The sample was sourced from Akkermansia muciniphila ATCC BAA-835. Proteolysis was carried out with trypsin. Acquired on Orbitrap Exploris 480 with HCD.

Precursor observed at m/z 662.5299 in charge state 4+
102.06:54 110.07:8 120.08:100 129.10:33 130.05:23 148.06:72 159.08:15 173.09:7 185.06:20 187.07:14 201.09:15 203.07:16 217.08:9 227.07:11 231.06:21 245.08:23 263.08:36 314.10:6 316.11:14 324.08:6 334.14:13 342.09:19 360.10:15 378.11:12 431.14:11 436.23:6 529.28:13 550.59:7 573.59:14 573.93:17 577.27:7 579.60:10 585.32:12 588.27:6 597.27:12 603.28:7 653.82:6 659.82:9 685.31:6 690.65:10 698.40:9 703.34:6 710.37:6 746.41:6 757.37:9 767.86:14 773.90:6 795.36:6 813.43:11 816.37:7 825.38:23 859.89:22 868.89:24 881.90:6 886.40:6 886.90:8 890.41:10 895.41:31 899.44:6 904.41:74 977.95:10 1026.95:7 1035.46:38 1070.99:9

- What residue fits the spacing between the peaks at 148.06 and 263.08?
  That is a gap of 115.02, so it matches aspartate (D) (residue mass 115.03).

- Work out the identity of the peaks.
  imm(E) (102.06) | imm(H) (110.07) | imm(F) (120.08) | y1-18 (130.05) | y1 (148.06) | int(SA) (159.08) | int(TA) (173.09) | int(DS-18) (185.06) | int(DA) (187.07) | int(AE) (201.09) | int(DS) (203.07) | int(SE) (217.08) | int(DD) (231.06) | y2-18 (245.08) | y2 (263.08) | int(DAE) (316.11) | int(AFD) (334.14) | y3-18 (360.10) | y3 (378.11) | int(DAED) (431.14) | b14(3+) (550.59) | b15(3+) (579.60) | b5 (585.32) | b16(3+) (603.28) | b11(2+) (659.82) | b18(3+) (690.65) | b6 (698.40) | b12(2+) (703.34) | b13(2+) (767.86) | b7 (813.43) | b14-18(2+) (816.37) | b14(2+) (825.38) | b15-18(2+) (859.89) | b15(2+) (868.89) | b16-18(2+) (895.41) | b16(2+) (904.41) | b17(2+) (977.95) | b18-17(2+) (1026.95) | b18(2+) (1035.46) | b19(2+) (1070.99)

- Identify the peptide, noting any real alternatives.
  KFTAHLDKDFDSEDSAFDAEDDE (confidence 99%)